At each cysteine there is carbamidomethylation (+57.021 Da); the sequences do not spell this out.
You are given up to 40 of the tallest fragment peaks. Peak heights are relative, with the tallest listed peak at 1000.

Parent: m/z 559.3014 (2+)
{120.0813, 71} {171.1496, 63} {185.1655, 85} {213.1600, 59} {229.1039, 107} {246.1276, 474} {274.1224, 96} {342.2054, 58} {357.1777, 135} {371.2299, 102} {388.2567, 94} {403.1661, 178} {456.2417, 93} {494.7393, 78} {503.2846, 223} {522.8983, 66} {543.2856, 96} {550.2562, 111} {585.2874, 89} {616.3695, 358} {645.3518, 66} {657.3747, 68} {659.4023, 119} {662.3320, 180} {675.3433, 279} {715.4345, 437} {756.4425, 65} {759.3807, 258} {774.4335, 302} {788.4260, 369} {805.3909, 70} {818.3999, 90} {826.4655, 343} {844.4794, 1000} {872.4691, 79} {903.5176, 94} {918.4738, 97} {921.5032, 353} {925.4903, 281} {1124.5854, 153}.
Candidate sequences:
- CLEVLDQLK [0.99]
Mods: only the fixed ones
Chemical formula: C48H84N12O16S
Mass error: +3.0 ppm
Intensity explained: 50%
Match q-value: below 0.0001
Organism: Toxoplasma gondii
Interpreted peaks:
mz,ion
388.2567,y3
503.2846,y4
616.3695,y5
715.4345,y6
844.4794,y7
274.1224,b2
403.1661,b3
371.2299,y3-NH3
826.4655,y7-H2O
246.1276,a2
185.1655,VL-CO internal
213.1600,VL internal
342.2054,LEV internal
357.1777,LDQ internal

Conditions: Species in the dataset: Homo sapiens and Toxoplasma gondii RH. The sample: strain: RH AP2XII-1 mAID / AP2XI-2 mAID; material: infected human foreskin fibroblast cells; genotype: AP2XII-1 and AP2XI-2 conditional double knockdown (auxin-inducible degron); treatment: indole-3-acetic acid (AP2 depletion); time: 48 h; medium: DMEM with 10% fetal bovine serum. Protease for the digest: trypsin. Recorded on Q Exactive HF.